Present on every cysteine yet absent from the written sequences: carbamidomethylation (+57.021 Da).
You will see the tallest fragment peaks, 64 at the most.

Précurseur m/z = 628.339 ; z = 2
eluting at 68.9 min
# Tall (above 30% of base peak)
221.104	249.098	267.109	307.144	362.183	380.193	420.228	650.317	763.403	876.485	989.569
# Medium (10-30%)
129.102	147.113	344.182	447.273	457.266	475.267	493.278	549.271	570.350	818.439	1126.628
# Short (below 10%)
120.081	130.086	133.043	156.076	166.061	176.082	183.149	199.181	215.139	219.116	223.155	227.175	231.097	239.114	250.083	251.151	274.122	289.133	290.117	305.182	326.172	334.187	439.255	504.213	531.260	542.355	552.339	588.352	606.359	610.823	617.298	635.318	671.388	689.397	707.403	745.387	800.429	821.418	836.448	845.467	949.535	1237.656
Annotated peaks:
147.113 → y1 +K
307.144 → y2 +C
420.228 → y3 +L
549.271 → y4 +E
650.317 → y5 +T
763.403 → y6 +L
876.485 → y7 +I
989.569 → y8 +L
1126.628 → y9 +H
267.109 → b2 +EH
380.193 → b3 +L
493.278 → b4 +I
606.359 → b5 +L
707.403 → b6 +T
836.448 → b7 +E
949.535 → b8 +L
475.267 → b8++
129.102 → y1-H2O
130.086 → y1-NH3
289.133 → y2-H2O
290.117 → y2-NH3
531.260 → y4-H2O
745.387 → y6-H2O
249.098 → b2-H2O
362.183 → b3-H2O
588.352 → b5-H2O
689.397 → b6-H2O
818.439 → b7-H2O
239.114 → a2
199.181 → internal LI-CO
215.139 → internal LT
223.155 → internal HL-CO
227.175 → internal LI
231.097 → internal TE
251.151 → internal HL
274.122 → internal LC
326.172 → internal LTE-H2O
344.182 → internal LTE
457.266 → internal ILTE
504.213 → internal TELC
133.043 → imm C(cam)
Candidate peptides:
#1 EHLILTELCK (99%)
Modifications: only the fixed ones; Monoisotopic mass: 1254.6642 Da; Bond coverage: 9 of 9; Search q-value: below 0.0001; Protein match: Radial spoke head protein 9 homolog (g.28612, A0A1B6FI50); Protein positions: 91-100; Neutral mass: 1254.663 Da

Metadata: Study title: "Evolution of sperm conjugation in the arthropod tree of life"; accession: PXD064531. The sample: organism: Cuerna striata; material: spermatostyles (pooled from several males); extract: SDS-PAGE gel slice, in-gel tryptic digest; fraction: gel slice 2. Peptides were produced with trypsin as the protease. Data acquired on Orbitrap Fusion Lumos.